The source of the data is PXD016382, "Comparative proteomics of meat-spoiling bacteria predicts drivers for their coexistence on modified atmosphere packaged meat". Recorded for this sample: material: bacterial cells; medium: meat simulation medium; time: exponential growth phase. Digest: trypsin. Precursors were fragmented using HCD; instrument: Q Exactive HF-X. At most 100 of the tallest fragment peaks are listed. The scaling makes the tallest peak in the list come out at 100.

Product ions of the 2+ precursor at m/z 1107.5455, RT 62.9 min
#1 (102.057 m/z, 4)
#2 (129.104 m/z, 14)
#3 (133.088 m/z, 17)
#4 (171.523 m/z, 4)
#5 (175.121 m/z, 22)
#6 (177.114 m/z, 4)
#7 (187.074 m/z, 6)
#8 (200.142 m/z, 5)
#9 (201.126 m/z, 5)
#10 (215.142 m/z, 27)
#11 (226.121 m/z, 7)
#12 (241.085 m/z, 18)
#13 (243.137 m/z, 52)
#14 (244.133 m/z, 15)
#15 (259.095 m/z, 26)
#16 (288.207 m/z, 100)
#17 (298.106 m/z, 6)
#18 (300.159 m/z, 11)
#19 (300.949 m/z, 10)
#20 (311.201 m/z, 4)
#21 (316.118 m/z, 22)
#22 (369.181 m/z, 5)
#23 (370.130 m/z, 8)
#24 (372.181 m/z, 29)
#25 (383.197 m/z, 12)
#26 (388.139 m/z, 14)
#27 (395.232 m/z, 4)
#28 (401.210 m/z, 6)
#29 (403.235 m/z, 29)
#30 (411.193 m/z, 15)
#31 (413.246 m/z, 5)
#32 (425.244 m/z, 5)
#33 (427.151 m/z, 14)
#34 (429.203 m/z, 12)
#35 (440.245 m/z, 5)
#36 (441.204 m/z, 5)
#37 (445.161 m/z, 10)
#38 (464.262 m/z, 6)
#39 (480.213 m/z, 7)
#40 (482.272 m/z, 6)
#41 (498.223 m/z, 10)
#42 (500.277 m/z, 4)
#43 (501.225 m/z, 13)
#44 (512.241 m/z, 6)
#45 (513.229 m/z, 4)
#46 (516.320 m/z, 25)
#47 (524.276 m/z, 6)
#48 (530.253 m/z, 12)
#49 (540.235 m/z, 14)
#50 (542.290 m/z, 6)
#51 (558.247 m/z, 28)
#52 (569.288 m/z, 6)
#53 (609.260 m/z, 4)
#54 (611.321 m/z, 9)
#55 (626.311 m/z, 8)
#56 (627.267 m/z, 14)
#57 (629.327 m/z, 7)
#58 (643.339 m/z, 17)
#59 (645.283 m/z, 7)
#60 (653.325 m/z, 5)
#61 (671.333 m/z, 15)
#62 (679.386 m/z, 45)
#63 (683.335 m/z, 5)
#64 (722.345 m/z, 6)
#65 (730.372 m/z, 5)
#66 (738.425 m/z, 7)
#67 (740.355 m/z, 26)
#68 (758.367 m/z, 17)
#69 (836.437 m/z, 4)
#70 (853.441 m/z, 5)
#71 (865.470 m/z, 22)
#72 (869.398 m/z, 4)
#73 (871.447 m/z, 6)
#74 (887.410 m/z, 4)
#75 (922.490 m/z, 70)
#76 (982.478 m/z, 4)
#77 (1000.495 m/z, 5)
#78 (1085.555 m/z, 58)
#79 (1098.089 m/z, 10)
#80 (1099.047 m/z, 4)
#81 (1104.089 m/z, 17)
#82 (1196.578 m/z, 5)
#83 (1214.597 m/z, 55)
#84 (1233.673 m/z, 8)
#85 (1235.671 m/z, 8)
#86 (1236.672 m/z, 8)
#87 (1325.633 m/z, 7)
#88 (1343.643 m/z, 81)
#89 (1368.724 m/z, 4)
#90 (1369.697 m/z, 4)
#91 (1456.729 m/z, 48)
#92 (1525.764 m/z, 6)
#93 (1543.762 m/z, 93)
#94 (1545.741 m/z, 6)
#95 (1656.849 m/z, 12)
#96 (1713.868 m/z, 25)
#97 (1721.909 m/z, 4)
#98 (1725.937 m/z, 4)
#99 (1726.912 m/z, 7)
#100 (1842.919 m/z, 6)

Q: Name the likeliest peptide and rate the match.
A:
1. IEEEGLSLEEYGWYLDLR (confidence 0.99)

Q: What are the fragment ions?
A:
102.06	E immonium
175.12	y(1)
187.07	internal-EG
201.13	internal-LS
215.14	a(2)
241.09	internal-EE-H2O
243.14	b(2)
259.10	internal-EE
288.21	y(2)
298.11	internal-EEG-H2O
300.16	internal-EGL
316.12	internal-EEG
370.13	internal-EEE-H2O
372.18	b(3)
388.14	internal-EEE
403.24	y(3)
429.20	internal-EEGL
445.16	internal-EEEG
501.23	b(4)
516.32	y(4)
530.25	a(5)
540.24	b(5)-H2O
558.25	b(5)
643.34	a(6)
653.33	b(6)-H2O
671.33	b(6)
679.39	y(5)
730.37	a(7)
740.36	b(7)-H2O
758.37	b(7)
853.44	b(8)-H2O
865.47	y(6)
871.45	b(8)
922.49	y(7)
982.48	b(9)-H2O
1000.50	b(9)
1085.56	y(8)
1196.58	y(9)-H2O
1214.60	y(9)
1325.63	y(10)-H2O
1343.64	y(10)
1456.73	y(11)
1525.76	y(12)-H2O
1543.76	y(12)
1656.85	y(13)
1713.87	y(14)
1842.92	y(15)